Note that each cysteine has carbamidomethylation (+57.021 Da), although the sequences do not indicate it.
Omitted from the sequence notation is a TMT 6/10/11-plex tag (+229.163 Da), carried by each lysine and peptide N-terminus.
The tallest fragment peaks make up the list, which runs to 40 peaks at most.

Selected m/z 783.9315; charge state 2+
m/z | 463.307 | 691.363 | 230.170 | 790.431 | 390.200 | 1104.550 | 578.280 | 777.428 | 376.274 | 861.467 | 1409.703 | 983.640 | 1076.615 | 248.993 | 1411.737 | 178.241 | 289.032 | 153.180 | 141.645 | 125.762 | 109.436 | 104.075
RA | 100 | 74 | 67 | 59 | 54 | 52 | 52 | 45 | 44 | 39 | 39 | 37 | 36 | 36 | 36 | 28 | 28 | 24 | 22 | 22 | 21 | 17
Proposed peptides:
1. CTSIVAQDSK (99%)
Formula: C60[13C]8H117N15[15N]2O22S
Matched intensity: 67%
From protein: N-acylethanolamine-hydrolyzing acid amidase (NAAA, A0ABI7X3X2)
Protein's organism: Felis catus
Neutral mass: 1565.848 Da
Order not fixed by the main ion series: Q7-D8
Fragment ions:
463.307: y2
691.363: b4
230.170: tag ion
790.431: b5
390.200: b1
1104.550: b8
578.280: b3
777.428: y5
376.274: y1
861.467: b6
1076.615: y8

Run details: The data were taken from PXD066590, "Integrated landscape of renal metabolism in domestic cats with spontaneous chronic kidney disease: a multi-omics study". organism=Felis catus. The sample: material: kidney cortex. Peptides were produced with trypsin as the protease. Analysis was carried out on Orbitrap Fusion Lumos.